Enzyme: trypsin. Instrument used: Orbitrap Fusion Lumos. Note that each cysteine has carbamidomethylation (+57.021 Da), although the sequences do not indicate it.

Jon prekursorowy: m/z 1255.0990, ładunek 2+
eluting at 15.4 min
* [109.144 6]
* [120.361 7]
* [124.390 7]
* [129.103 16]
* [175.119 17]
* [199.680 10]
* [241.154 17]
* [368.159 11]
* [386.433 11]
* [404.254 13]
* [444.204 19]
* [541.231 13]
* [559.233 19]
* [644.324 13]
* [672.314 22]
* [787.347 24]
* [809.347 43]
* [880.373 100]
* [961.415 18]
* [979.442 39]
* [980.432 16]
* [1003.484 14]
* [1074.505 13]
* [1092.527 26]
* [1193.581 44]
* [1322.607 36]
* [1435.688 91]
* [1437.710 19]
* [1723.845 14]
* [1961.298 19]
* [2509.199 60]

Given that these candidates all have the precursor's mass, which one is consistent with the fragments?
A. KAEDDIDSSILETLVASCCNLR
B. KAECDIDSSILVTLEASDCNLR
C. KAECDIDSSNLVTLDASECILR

Answer A: KAEDDIDSSILETLVASCCNLR.

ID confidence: high
Fragment matches:
| m/z | ion |
|---|---|
| 175.12 | y1 |
| 444.20 | b4 |
| 541.23 | b5-H2O |
| 559.23 | b5 |
| 644.32 | a6 |
| 672.31 | b6 |
| 787.35 | b7 |
| 809.35 | y6 |
| 880.37 | y7 |
| 961.42 | b9 |
| 979.44 | y8 |
| 1074.51 | b10 |
| 1092.53 | y9 |
| 1193.58 | y10 |
| 1322.61 | y11 |
| 1435.69 | y12 |
| 2509.20 | precursor |